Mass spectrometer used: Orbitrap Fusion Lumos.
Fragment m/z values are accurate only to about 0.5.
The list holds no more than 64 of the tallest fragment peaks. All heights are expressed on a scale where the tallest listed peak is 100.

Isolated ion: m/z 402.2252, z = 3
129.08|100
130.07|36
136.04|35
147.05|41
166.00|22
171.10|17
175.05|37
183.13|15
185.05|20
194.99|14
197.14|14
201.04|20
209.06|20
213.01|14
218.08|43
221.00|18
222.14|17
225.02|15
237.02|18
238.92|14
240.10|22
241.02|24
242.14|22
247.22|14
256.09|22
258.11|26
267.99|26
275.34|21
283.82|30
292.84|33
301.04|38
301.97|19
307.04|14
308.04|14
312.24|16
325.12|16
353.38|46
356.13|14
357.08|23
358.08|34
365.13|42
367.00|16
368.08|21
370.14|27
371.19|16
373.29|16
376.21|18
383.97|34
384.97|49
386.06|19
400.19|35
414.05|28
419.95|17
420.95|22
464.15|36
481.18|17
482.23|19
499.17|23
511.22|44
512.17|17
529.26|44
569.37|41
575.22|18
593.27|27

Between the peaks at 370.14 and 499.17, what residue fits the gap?
Subtraction gives 129.03, which matches the residue mass of glutamate (E) (129.04).

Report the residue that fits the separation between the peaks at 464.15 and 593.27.
They sit 129.12 apart, and that matches glutamate (E) (residue mass 129.04).

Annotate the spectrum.
147.05: y1 +K | 218.08: y2 +A | 365.13: y3 +M[Oxidation] | 464.15: y4 +V | 593.27: y5 +E | 370.14: b3 +LKQ | 499.17: b4 +E | 420.95: b7++ +IEV | 129.08: y1-H2O | 201.04: y2-NH3 | 481.18: b4-H2O | 482.23: y8++ or b4-NH3

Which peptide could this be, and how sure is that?
LKQEIEVM[Oxidation]AK
Estimated confidence: 0.99

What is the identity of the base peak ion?
You are looking at y1-H2O at m/z 129.08, which corresponds to the last residue (K), charge 1+ after loss of water.